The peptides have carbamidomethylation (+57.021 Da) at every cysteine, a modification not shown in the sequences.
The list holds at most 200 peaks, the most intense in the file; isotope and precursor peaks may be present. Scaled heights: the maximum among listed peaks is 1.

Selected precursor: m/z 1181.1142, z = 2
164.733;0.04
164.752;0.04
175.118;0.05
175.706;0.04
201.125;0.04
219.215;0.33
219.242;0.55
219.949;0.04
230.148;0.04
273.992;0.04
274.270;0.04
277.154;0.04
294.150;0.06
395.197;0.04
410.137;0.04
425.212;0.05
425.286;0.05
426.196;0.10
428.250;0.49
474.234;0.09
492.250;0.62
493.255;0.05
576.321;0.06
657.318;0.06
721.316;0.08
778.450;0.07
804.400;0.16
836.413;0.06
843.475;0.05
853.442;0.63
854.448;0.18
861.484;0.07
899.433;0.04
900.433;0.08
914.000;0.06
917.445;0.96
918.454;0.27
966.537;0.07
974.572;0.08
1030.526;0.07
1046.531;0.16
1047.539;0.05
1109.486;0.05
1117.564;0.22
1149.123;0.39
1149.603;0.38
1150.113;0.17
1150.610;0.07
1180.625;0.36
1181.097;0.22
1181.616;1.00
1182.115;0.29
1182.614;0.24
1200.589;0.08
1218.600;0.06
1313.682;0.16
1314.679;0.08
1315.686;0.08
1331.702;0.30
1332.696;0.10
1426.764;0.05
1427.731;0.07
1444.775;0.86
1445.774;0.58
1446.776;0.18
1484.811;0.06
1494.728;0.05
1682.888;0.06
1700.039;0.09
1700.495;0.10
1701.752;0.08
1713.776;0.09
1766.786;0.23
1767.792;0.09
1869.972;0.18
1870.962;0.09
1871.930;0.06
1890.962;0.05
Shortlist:
1. VNEGAPVHLEATLIPVNDPTM[+15.9949]K (0.99)
Molecular formula: C103H169N27O34S
Monoisotopic mass: 2360.2046 Da
Precursor error: +3.9 ppm
Cleavages seen: 10 of 21
Fragment ions: 294.150 y2+ | 395.197 y3+ | 492.250 y4+ | 721.316 y6+ | 917.445 y8+ | 1030.526 y9+ | 804.400 b8+ | 1046.531 b10+ | 1117.564 b11+ | 1218.600 b12+ | 1331.702 b13+ | 1444.775 b14+ | 1869.972 b18+ | 230.148 y2-CH4SO+ | 428.250 y4-CH4SO+ | 474.234 y4-H2O+ | 657.318 y6-CH4SO+ | 853.442 y8-CH4SO+ | 899.433 y8-H2O+ | 1200.589 b12-H2O+ | 1313.682 b13-H2O+ | 1426.764 b14-H2O+ | 1427.731 b14-NH3+ | 426.196 internal PVND | 493.255 y4+ iso1 | 854.448 y8-CH4SO+ iso1 | 918.454 y8+ iso1 | 1047.539 b10+ iso1 | 1314.679 b13-H2O+ iso1 | 1315.686 b13-H2O+ iso2 | 1332.696 b13+ iso1 | 1445.774 b14+ iso1 | 1446.776 b14+ iso2 | 1870.962 b18+ iso1

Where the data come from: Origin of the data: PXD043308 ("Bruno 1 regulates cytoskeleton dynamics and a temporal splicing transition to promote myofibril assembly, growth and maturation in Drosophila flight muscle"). Source organism: Drosophila melanogaster. Sample conditions: material: flight muscle. The protease here was trypsin. Precursors were fragmented using HCD; instrument: Q Exactive HF.